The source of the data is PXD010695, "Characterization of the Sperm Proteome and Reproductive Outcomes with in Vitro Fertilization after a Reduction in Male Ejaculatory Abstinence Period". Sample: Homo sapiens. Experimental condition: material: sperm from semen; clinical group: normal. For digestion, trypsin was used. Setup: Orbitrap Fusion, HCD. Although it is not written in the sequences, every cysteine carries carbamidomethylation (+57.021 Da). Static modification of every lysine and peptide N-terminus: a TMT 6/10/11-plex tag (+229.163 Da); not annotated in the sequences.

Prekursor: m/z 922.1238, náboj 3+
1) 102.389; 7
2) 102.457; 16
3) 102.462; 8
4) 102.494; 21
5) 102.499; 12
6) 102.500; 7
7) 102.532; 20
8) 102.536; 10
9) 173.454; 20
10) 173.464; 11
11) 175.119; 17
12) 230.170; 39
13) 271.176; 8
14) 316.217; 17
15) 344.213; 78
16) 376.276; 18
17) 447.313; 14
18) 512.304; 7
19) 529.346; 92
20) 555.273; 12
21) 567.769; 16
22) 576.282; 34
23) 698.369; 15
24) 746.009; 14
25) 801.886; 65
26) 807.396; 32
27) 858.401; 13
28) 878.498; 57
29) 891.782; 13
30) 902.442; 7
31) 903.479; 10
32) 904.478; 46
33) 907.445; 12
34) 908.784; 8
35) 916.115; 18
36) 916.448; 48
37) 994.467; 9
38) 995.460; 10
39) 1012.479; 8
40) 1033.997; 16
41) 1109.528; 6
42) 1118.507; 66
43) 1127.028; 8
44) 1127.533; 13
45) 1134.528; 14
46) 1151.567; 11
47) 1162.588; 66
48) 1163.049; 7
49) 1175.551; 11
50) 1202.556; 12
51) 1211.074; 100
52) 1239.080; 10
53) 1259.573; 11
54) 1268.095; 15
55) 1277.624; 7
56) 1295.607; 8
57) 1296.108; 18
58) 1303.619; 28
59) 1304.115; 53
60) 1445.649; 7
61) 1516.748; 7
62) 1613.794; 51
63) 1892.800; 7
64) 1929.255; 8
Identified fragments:
175.119  y1 +R
529.346  y4 +LQL
903.479  y7 +CVD
1162.588  y10 +SAT
1277.624  y11 +D
1516.748  y14 +PAA
1613.794  y15 +P
807.396  y15++
1033.997  y18++ +CHR
1127.028  y20++ +GE
1211.074  y22++ +PA
344.213  b1 +N
512.304  b3 +PA
698.369  b5 +GE
858.401  b6 +C
995.460  b7 +H
1151.567  b8 +R
576.282  b8++
801.886  b13++
1118.507  b19++
1239.080  b21++ +LQ
271.176  y2-NH3
1202.556  y22-NH3++
1134.528  b8-NH3
567.769  b8-NH3++
316.217  a1
916.115  prec-H2O+++
916.448  prec-NH3+++
230.170  cleaved tag
1127.533  y20++ iso1
Possible peptides:
* NPAGECHRPPAADSATCVDLQLR: confident
Mods: only the fixed ones
Formula: C111[13C]4H187N36[15N]O38S2
Calculated mass: 2763.3384 Da
Precursor error: +4.0 ppm
Share of listed intensity explained: 63%
Source protein: Carboxypeptidase Z (CPZ, Q66K79)
Protein positions: 27-49
Observed mass: 2763.350 Da